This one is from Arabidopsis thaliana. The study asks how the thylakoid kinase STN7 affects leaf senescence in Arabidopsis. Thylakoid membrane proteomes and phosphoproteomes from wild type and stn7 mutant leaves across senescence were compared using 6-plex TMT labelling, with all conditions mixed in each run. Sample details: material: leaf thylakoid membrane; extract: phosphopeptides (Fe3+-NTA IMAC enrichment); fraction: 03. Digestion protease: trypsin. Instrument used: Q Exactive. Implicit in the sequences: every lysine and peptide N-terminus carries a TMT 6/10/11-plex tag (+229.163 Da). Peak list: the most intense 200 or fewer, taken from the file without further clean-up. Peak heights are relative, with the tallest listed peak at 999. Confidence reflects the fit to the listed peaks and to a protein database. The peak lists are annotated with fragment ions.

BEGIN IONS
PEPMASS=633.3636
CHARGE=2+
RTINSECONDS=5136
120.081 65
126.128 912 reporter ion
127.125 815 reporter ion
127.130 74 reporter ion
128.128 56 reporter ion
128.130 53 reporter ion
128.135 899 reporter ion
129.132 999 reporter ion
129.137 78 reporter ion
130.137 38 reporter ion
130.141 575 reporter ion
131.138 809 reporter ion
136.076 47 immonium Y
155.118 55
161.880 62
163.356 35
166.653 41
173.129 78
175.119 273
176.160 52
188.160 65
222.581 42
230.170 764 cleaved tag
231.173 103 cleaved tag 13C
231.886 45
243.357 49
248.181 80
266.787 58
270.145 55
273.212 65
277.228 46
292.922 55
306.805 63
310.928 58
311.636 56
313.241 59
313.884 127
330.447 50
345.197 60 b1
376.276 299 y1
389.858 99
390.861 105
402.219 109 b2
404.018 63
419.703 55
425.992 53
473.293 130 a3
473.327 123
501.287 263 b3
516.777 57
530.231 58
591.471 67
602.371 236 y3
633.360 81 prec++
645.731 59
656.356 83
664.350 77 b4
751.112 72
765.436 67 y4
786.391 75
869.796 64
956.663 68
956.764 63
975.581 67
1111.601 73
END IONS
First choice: DGVYPEK
ID confidence: very likely
Close rivals: n/a
Modifications: only the fixed ones
Theoretical neutral mass: 1264.7069 Da
Intensity explained: 72%
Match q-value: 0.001
Observed mass: 1264.713 Da
Residues the ladder does not order: P5-E6